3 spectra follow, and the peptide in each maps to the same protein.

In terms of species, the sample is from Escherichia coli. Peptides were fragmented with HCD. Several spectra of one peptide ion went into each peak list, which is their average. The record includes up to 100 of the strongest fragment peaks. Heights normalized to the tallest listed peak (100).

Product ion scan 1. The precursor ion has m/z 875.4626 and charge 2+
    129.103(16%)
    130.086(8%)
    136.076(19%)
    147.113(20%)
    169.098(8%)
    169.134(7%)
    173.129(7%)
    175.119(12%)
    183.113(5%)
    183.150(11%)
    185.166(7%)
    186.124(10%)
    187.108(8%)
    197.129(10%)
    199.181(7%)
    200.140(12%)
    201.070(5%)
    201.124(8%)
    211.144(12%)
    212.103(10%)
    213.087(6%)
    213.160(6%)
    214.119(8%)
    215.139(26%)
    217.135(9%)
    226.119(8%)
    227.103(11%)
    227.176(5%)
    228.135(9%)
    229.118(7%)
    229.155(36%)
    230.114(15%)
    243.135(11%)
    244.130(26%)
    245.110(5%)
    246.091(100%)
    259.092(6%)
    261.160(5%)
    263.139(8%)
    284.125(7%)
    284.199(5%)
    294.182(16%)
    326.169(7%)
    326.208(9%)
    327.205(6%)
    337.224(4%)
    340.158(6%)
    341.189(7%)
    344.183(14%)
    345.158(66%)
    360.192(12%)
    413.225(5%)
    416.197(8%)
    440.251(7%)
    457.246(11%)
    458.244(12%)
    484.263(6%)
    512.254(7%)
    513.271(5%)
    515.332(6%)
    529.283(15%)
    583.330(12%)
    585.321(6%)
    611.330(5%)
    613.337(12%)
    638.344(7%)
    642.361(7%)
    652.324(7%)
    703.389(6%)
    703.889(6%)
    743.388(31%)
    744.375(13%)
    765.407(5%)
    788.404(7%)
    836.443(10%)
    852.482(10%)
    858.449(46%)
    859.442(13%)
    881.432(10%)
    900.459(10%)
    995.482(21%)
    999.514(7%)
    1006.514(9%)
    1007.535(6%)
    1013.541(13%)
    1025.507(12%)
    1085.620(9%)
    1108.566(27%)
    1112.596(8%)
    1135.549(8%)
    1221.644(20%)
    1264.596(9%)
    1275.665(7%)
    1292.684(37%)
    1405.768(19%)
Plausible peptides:
#1 MNVIAILNHMGVYFK (confidence 0.99)
Ion assignments: 246.091 = b2; 345.158 = b3; 1292.684 = y11; 1108.566 = y9; 995.482 = y8; 1221.644 = y10; 147.113 = y1; 1405.768 = y12; 136.076 = imm Y; 294.182 = y2; 129.103 = y1-H2O; 529.283 = b5; 744.375 = y6; 458.244 = b4; 613.337 = y5; 200.140 = internal LN-CO; 457.246 = y3; 881.432 = y7; 186.124 = internal NV-CO; 228.135 = internal LN; 130.086 = y1-NH3; 214.119 = internal NV; 263.139 = internal VY; 638.344 = b12-H2O^2; 512.254 = b5-NH3; 185.166 = internal VI-CO; 642.361 = b6; 1275.665 = b12-H2O; 199.181 = internal IL-CO; 327.205 = internal NVI; 213.160 = internal VI; 703.889 = y12^2 M+1; 703.389 = y12^2; 284.199 = internal VIA; 227.176 = internal IL; 611.330 = y10^2

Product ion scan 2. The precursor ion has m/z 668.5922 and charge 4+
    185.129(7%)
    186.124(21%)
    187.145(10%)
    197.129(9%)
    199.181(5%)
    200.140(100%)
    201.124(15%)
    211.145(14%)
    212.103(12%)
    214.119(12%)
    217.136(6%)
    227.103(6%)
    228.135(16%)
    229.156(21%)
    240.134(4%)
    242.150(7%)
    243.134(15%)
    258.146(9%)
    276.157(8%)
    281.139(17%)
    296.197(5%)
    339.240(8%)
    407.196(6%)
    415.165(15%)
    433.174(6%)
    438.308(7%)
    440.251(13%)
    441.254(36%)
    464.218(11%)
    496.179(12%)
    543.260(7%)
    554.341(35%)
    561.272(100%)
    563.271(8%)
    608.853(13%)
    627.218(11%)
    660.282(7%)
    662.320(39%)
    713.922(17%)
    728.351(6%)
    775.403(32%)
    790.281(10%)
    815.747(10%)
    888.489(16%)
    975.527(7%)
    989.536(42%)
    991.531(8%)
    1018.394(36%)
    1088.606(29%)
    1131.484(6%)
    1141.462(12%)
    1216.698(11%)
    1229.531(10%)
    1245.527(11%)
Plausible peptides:
#1 NIDNEHMYLDPIKVTLLTPGMEK (confidence 0.99)
Ion assignments: 561.272 = y5; 200.140 = a2; 989.536 = y9; 662.320 = y6; 775.403 = y7; 1088.606 = y10; 281.139 = y5^2; 713.922 = y13^2; 228.135 = b2; 888.489 = y8; 415.165 = internal PGME; 201.124 = internal VT; 211.145 = internal PI; 608.853 = y11^2; 496.179 = internal DNEH; 464.218 = y4; 1216.698 = y11; 1245.527 = b10; 258.146 = y2-H2O; 276.157 = y2; 339.240 = internal PIK; 438.308 = internal PIKV; 543.260 = y5-H2O; 407.196 = y3

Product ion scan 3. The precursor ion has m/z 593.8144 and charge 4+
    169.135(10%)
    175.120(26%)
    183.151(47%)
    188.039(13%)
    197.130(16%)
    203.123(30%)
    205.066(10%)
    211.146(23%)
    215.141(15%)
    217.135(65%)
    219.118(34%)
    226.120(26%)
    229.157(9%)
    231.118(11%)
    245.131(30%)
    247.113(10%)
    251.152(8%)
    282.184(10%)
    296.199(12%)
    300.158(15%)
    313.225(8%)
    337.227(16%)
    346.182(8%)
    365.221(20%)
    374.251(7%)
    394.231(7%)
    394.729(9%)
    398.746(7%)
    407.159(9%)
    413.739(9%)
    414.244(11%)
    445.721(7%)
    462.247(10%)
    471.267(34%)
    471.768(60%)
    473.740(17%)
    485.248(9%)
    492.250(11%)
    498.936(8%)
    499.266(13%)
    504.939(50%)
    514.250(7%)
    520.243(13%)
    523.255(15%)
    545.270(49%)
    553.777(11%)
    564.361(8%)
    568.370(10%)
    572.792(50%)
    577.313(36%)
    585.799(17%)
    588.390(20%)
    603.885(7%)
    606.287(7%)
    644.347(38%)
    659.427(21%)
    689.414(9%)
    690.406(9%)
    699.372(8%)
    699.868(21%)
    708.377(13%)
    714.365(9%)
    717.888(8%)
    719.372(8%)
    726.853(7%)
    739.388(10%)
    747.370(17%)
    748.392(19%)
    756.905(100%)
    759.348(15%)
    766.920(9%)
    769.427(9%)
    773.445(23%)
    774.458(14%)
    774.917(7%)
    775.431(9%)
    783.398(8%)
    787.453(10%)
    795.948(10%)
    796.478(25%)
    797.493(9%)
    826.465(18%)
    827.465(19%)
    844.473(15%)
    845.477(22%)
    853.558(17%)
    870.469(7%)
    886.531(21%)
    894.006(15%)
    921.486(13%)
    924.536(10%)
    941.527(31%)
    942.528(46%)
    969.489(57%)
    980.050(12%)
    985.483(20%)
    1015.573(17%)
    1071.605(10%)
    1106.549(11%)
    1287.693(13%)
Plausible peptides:
#1 N[+0.9840]AYGILGGIPQSEFQHATIAKR (confidence 0.99)
Ion assignments: 756.905 = y13^2; 504.939 = y13^3; 644.347 = y11^2; 175.120 = y1; 796.478 = y7; 699.868 = y12-NH3^2; 659.427 = y6; 588.390 = y5; 748.392 = y13-NH3^2; 747.370 = b8; 1287.693 = y11; 708.377 = y12^2; 520.243 = b5; 492.250 = a5; 924.536 = y8; 1071.605 = y9; 797.493 = y7 M+1; 407.159 = b4; 719.372 = a8; 699.372 = y12-H2O^2; 313.225 = internal IAK; 374.251 = y3; 870.469 = y16^2; 398.746 = y7^2

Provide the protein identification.
Inducible lysine decarboxylase (cadA, P0A9H3).

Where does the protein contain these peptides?
MNVIAILNHMGVYFK (1-15), NAYGILGGIPQSEFQHATIAKR (267-288), NIDNEHMYLDPIKVTLLTPGMEK (478-500).

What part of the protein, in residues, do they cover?
60 of 715 residues; coverage 8%.